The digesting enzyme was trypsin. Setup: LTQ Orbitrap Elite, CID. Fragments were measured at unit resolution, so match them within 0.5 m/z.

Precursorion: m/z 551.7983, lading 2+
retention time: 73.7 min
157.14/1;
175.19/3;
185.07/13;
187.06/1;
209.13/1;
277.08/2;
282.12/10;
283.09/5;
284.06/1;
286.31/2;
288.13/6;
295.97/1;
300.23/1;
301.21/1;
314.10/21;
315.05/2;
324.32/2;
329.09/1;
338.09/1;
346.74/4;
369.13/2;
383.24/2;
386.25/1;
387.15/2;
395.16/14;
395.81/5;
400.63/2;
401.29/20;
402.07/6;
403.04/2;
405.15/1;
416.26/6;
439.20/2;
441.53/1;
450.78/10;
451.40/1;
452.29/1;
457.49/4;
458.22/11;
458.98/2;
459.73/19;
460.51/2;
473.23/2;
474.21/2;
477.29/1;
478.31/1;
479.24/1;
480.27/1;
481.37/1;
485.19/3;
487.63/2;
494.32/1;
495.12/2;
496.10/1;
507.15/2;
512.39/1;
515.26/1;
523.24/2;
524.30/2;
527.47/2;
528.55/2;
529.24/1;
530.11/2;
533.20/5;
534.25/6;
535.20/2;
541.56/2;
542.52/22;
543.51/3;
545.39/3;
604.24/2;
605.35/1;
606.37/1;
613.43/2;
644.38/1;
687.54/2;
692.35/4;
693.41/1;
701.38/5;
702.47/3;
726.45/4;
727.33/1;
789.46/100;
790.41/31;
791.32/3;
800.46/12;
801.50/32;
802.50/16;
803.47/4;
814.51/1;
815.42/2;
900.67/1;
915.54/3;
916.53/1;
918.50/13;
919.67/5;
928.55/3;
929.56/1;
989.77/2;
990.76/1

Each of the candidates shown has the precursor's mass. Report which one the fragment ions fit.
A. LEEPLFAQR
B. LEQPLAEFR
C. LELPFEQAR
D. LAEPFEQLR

Selected: D, LAEPFEQLR.

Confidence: confident
Marked peaks:
* 175.19 = y1+
* 185.07 = b2+
* 288.13 = y2+
* 314.10 = b3+
* 346.74 = y5++
* 395.16 = y6++
* 416.26 = y3+
* 450.78 = y7-H2O++
* 459.73 = y7++
* 542.52 = parent-H2O++
* 545.39 = y4+
* 692.35 = y5+
* 693.41 = y5+ iso1
* 789.46 = y6+
* 790.41 = y6+ iso1
* 815.42 = b7+
* 918.50 = y7+
* 919.67 = y7+ iso1
* 928.55 = b8+
* 929.56 = b8+ iso1